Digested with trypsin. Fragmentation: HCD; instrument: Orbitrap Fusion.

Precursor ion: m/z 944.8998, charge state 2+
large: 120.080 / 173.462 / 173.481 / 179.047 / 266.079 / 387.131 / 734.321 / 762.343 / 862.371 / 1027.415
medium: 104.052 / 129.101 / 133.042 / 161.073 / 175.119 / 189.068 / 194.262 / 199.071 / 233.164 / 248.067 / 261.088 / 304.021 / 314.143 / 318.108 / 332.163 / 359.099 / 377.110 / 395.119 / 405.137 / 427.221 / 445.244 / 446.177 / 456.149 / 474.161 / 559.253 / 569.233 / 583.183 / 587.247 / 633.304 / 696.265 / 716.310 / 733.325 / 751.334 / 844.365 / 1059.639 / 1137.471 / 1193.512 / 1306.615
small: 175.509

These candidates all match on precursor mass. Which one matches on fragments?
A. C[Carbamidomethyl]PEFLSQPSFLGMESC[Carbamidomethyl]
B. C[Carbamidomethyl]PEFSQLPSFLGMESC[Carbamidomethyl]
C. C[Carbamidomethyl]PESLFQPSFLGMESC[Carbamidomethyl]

C, C[Carbamidomethyl]PESLFQPSFLGMESC[Carbamidomethyl].

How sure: almost certain, 99%
Assigned peaks: [(104.052, "immonium M"), (120.080, "immonium F"), (133.042, "a1+"), (161.073, "internal GM-CO"), (179.047, "y1+"), (189.068, "internal GM"), (248.067, "y2-H2O+"), (261.088, "internal ME"), (266.079, "y2+"), (318.108, "internal GME"), (377.110, "y3-H2O+"), (387.131, "b3+"), (395.119, "y3+"), (445.244, "internal PSFL"), (456.149, "b4-H2O+"), (474.161, "b4+"), (559.253, "a5+"), (569.233, "b5-H2O+"), (583.183, "y5+"), (587.247, "b5+"), (633.304, "internal PSFLGM"), (696.265, "y6+"), (716.310, "b6-H2O+"), (734.321, "b6+"), (844.365, "b7-H2O+"), (862.371, "b7+"), (1027.415, "y9+"), (1137.471, "y10-H2O+"), (1193.512, "b10+"), (1306.615, "b11+")]